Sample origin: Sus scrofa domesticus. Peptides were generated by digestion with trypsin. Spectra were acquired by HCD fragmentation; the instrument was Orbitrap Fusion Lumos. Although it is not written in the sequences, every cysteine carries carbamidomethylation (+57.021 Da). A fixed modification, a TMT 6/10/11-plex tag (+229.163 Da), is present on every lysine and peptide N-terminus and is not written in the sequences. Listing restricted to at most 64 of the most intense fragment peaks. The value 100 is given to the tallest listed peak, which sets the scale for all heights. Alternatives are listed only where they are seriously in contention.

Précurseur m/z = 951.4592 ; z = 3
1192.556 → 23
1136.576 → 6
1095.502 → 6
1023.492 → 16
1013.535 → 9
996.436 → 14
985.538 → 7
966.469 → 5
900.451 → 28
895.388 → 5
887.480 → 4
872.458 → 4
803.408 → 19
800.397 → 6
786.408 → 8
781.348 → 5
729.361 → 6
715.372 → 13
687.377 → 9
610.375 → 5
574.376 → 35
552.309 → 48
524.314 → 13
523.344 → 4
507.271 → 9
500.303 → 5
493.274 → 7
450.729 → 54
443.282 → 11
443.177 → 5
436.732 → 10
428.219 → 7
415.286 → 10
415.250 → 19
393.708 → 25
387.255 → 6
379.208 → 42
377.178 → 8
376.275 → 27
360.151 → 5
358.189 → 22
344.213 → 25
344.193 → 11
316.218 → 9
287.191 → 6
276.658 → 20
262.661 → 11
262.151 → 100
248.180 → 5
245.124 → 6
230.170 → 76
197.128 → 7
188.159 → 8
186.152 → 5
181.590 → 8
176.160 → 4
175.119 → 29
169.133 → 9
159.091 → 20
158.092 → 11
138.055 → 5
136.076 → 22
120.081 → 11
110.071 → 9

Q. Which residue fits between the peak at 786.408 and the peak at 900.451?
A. Subtraction gives 114.043, which matches the residue mass of asparagine (N) (114.043).

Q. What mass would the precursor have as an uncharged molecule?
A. Using (m/z − 1.00728) × 3, the mass is 2851.356 Da.

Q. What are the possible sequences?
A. GQHYANIWQGEFPVTNTGEDGFR (firm, 99%)

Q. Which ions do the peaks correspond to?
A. 230.170 whole tag, 450.729 b6^2, 552.309 b3, 379.208 y3, 175.119 y1, 900.451 b6, 393.708 b5^2, 1192.556 y11, 358.189 b4^2, 136.076 Y immonium, 276.658 b3^2, 159.091 W immonium, 415.250 b2, 996.436 y9, 524.314 a3, 715.372 b4, 158.092 y1-NH3, 120.081 F immonium, 507.271 b7^2, 110.071 H immonium, 1013.535 b7, 687.377 a4, 169.133 PV-CO internal, 786.408 b5, 985.538 a7, 197.128 PV internal, 1095.502 y10, 387.255 a2, 287.191 b1, 895.388 y8, 781.348 y7, 872.458 a6